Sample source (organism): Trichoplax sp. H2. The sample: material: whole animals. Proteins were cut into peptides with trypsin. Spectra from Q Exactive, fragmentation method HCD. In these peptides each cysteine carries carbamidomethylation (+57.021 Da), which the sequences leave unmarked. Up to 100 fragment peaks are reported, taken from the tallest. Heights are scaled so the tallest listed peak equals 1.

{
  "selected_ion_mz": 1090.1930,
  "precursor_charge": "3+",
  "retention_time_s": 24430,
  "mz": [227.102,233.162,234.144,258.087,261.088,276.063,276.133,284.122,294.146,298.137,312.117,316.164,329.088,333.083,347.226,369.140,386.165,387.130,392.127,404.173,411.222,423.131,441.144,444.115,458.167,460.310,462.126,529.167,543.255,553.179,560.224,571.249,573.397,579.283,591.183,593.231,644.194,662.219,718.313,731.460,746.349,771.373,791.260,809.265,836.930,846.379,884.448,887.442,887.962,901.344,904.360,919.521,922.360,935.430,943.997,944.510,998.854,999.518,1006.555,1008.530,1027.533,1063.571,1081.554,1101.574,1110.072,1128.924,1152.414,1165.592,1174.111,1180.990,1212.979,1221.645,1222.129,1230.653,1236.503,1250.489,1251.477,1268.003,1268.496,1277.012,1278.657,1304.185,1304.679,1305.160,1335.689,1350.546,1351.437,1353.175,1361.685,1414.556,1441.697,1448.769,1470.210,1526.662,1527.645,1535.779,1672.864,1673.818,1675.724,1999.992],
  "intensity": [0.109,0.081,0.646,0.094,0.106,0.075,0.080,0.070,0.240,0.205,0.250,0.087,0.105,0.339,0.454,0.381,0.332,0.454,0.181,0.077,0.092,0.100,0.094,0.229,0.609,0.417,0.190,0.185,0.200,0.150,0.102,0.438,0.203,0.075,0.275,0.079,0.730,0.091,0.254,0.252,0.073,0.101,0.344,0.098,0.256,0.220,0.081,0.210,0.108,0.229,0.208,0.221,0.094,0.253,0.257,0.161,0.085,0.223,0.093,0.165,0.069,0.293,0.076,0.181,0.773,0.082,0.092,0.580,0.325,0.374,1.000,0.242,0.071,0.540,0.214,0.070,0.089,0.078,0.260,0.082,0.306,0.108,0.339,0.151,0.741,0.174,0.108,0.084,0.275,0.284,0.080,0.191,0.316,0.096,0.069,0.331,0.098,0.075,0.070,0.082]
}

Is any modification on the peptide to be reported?
Modifications to report: none.

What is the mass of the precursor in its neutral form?
Applying (m/z − 1.00728) × 3 yields 3267.557 Da.

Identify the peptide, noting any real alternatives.
EAEGCDFLQGFQLTHSLGGGTGSGMGTLLISK
Probability correct: 0.99

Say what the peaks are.
* 234.144 = y2 +SK
* 347.226 = y3 +I
* 460.310 = y4 +L
* 573.397 = y5 +L
* 731.460 = y7 +GT
* 919.521 = y9 +GM
* 1006.555 = y10 +S
* 1063.571 = y11 +G
* 1221.645 = y13 +GT
* 1278.657 = y14 +G
* 1335.689 = y15 +G
* 1448.769 = y16 +L
* 1535.779 = y17 +S
* 1672.864 = y18 +H
* 836.930 = y18++
* 887.442 = y19++ +T
* 943.997 = y20++ +L
* 1081.554 = y22++ +FQ
* 1110.072 = y23++ +G
* 1174.111 = y24++ +Q
* 1230.653 = y25++ +L
* 1304.185 = y26++ +F
* 1361.685 = y27++ +D
* 1441.697 = y28++ +C
* 1470.210 = y29++ +G
* 809.265 = b7
* 922.360 = b8 +L
* 999.518 = y21-NH3++
* 1101.574 = y23-NH3++
* 1165.592 = y24-NH3++
* 1222.129 = y25-NH3++
* 1353.175 = y27-NH3++
* 312.117 = b3-H2O
* 369.140 = b4-H2O
* 529.167 = b5-H2O
* 644.194 = b6-H2O
* 791.260 = b7-H2O
* 904.360 = b8-H2O
* 1236.503 = b11-H2O
* 276.063 = internal CD
* 276.133 = internal FQ
* 333.083 = internal GCD
* 423.131 = internal CDF
* 462.126 = internal EGCD

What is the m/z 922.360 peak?
The identity of the m/z 922.360 peak is b8: the first 8 residues (EAEGCDFL), charge 1+.

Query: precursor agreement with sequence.
The m/z should be 1090.1919 in theory, so the error is +1.0 ppm.

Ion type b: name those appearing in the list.
b7 and b8.

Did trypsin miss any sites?
Missed sites: 0.